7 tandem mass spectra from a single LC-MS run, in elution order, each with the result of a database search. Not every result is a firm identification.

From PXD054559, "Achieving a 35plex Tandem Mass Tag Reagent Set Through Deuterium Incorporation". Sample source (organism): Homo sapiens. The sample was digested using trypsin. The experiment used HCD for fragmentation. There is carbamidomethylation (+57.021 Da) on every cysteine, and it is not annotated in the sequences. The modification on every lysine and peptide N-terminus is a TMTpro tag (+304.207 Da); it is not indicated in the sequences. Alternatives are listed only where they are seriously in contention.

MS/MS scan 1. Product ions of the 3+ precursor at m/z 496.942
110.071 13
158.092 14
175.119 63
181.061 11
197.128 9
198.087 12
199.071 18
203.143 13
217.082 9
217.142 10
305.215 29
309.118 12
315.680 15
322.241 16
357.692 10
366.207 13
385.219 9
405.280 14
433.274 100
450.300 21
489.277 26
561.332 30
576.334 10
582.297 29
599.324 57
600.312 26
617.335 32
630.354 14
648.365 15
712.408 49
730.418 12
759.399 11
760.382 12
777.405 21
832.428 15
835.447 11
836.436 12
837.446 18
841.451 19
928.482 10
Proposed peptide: not identified

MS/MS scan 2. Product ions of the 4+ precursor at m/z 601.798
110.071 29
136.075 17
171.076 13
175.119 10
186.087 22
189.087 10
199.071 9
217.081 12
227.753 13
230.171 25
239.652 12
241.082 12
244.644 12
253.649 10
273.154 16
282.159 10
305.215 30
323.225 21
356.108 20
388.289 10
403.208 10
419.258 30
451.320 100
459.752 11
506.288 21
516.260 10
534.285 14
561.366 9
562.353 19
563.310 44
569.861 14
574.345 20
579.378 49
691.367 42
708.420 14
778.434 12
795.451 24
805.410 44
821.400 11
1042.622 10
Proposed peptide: NSGQNLEEDMGQSEQK isolated at M+2
ID confidence: highly likely
Close rivals: NSGQNLEEDMGQ[+0.9840]SEQK isolated at M+1 - less likely
Deamidation and a 13C precursor both add about 1 Da.
Matched peaks (top candidate): 451.320 -> y1 +K; 579.378 -> y2 +Q; 708.420 -> y3 +E; 795.451 -> y4 +S; 419.258 -> b1 +N; 506.288 -> b2 +S; 563.310 -> b3 +G; 691.367 -> b4 +Q; 805.410 -> b5 +N; 561.366 -> y2-18; 562.353 -> y2-17; 186.087 -> int(GQ); 189.087 -> int(SE-28); 199.071 -> int(SE-18); 217.081 -> int(SE); 305.215 -> intact tag

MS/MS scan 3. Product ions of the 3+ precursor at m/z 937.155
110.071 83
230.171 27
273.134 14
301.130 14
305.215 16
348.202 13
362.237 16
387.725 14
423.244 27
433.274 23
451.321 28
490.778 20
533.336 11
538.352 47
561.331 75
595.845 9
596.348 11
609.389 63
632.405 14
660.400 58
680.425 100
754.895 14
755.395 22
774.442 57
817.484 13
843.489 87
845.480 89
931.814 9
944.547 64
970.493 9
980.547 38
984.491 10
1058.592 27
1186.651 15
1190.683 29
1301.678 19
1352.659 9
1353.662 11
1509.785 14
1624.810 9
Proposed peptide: GAQVNAVNQN[+0.9840]GCTPLHYAASK
ID confidence: almost certain
Matched peaks: 451.321 -> y1 +K; 538.352 -> y2 +S; 609.389 -> y3 +A; 680.425 -> y4 +A; 843.489 -> y5 +Y; 980.547 -> y6 +H; 490.778 -> y6(2+); 1190.683 -> y8 +PL; 595.845 -> y8(2+); 754.895 -> y11(2+) +GCT; 362.237 -> b1 +G; 433.274 -> b2 +A; 561.331 -> b3 +Q; 660.400 -> b4 +V; 774.442 -> b5 +N; 845.480 -> b6 +A; 944.547 -> b7 +V; 1058.592 -> b8 +N; 1186.651 -> b9 +Q; 1301.678 -> b10 +N[+0.9840]; 533.336 -> a3; 632.405 -> a4; 817.484 -> a6; 273.134 -> int(HY-28); 301.130 -> int(HY); 348.202 -> int(PLH); 110.071 -> immonium H; 305.215 -> intact tag; 596.348 -> y8(2+)+i; 755.395 -> y11(2+)+i

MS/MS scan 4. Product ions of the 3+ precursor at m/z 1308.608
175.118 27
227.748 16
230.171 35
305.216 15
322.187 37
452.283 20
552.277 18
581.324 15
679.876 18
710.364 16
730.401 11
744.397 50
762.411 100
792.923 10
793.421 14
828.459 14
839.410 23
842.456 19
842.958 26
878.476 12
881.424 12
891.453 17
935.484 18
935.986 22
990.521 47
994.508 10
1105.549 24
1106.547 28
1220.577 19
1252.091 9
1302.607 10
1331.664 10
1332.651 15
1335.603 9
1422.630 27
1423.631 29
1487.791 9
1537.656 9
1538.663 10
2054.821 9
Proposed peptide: FEEESKEPVADEEEEDSDDDVEPITEFR isolated at M+1
ID confidence: almost certain
Matched peaks: 175.118 -> y1 +R; 322.187 -> y2 +F; 552.277 -> y4 +TE; 762.411 -> y6 +PI; 891.453 -> y7 +E; 990.521 -> y8 +V; 1105.549 -> y9 +D; 1220.577 -> y10 +D; 1335.603 -> y11 +D; 1422.630 -> y12 +S; 1537.656 -> y13 +D; 452.283 -> b1 +F; 581.324 -> b2 +E; 710.364 -> b3 +E; 839.410 -> b4 +E; 679.876 -> b6(2+) +SK; 1487.791 -> b7 +E; 744.397 -> b7(2+); 792.923 -> b8(2+) +P; 842.456 -> b9(2+) +V; 935.484 -> b11(2+) +AD; 1302.607 -> parent-17(3+); 305.216 -> intact tag; 793.421 -> b8(2+)+i; 842.958 -> b9(2+)+i; 935.986 -> b11(2+)+i; 1106.547 -> y9+i; 1423.631 -> y12+i; 1538.663 -> y13+i

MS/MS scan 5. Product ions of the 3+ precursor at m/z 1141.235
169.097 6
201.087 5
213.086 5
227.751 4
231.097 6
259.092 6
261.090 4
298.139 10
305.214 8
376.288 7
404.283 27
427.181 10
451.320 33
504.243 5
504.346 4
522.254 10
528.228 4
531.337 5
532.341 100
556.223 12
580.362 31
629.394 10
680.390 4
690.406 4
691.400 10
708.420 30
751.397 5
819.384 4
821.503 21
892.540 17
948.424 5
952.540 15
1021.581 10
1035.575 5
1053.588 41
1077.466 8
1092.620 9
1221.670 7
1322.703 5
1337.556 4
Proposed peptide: VQPPPETPAEEEMETETEAEALQEK isolated at M+1
ID confidence: almost certain
Matched peaks: 451.320 -> y1 +K; 580.362 -> y2 +E; 708.420 -> y3 +Q; 821.503 -> y4 +L; 892.540 -> y5 +A; 1021.581 -> y6 +E; 1092.620 -> y7 +A; 1322.703 -> y9 +TE; 404.283 -> b1 +V; 532.341 -> b2 +Q; 629.394 -> b3 +P; 952.540 -> b6 +PPE; 1053.588 -> b7 +T; 1221.670 -> b9 +PA; 690.406 -> y3-18; 691.400 -> y3-17; 1035.575 -> b7-18; 376.288 -> a1; 504.346 -> a2; 169.097 -> int(PA); 201.087 -> int(AE); 213.086 -> int(ET-18); 231.097 -> int(ET); 259.092 -> int(EE); 261.090 -> int(EM); 298.139 -> int(PAE); 427.181 -> int(PAEE); 522.254 -> int(PPPET); 556.223 -> int(PAEEE); 305.214 -> intact tag

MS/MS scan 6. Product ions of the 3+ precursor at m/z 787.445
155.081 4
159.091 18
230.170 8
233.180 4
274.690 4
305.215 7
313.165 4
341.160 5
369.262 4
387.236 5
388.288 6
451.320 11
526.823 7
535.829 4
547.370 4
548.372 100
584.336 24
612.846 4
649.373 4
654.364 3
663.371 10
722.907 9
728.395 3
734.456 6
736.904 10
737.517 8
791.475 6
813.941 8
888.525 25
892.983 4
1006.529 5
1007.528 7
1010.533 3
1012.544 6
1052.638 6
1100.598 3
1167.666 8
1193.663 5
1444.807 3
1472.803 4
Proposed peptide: KWEN[+0.9840]GTFPGWPK
ID confidence: almost certain
Matched peaks: 451.320 -> y1 +K; 548.372 -> y2 +P; 274.690 -> y2(2+); 734.456 -> y3 +W; 791.475 -> y4 +G; 888.525 -> y5 +P; 1193.663 -> y8 +GTF; 737.517 -> b1 +K; 369.262 -> b1(2+); 1052.638 -> b3 +WE; 526.823 -> b3(2+); 1167.666 -> b4 +N[+0.9840]; 584.336 -> b4(2+); 612.846 -> b5(2+) +G; 663.371 -> b6(2+) +T; 1472.803 -> b7 +F; 736.904 -> b7(2+); 813.941 -> b9(2+) +PG; 654.364 -> b6-18(2+); 728.395 -> b7-17(2+); 1444.807 -> a7; 155.081 -> int(PG); 341.160 -> int(PGW); 159.091 -> immonium W; 305.215 -> intact tag

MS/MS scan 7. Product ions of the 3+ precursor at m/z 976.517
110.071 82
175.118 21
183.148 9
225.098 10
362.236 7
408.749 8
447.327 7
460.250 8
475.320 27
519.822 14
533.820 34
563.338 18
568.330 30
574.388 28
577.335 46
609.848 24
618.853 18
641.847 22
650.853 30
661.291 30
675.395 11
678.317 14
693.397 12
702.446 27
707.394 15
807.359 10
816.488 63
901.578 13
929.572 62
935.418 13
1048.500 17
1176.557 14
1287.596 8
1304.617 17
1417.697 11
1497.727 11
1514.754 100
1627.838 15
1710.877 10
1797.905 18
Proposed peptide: GIVQNLHSM[+15.9949]LPIQQLQEW[+31.9898]GVER
ID confidence: highly likely
Matched peaks: 175.118 -> y1 +R; 460.250 -> y4 +GVE; 678.317 -> y5 +W[+31.9898]; 807.359 -> y6 +E; 935.418 -> y7 +Q; 1048.500 -> y8 +L; 1176.557 -> y9 +Q; 1304.617 -> y10 +Q; 1417.697 -> y11 +I; 1514.754 -> y12 +P; 1627.838 -> y13 +L; 362.236 -> b1 +G; 475.320 -> b2 +I; 574.388 -> b3 +V; 702.446 -> b4 +Q; 816.488 -> b5 +N; 929.572 -> b6 +L; 533.820 -> b7(2+) +H; 577.335 -> b8(2+) +S; 650.853 -> b9(2+) +M[+15.9949]; 707.394 -> b10(2+) +L; 661.291 -> y5-17; 1287.596 -> y10-17; 1497.727 -> y12-17; 1710.877 -> y14-64; 1797.905 -> y15-64; 568.330 -> b8-18(2+); 641.847 -> b9-18(2+); 447.327 -> a2; 901.578 -> a6; 225.098 -> int(HS); 110.071 -> immonium H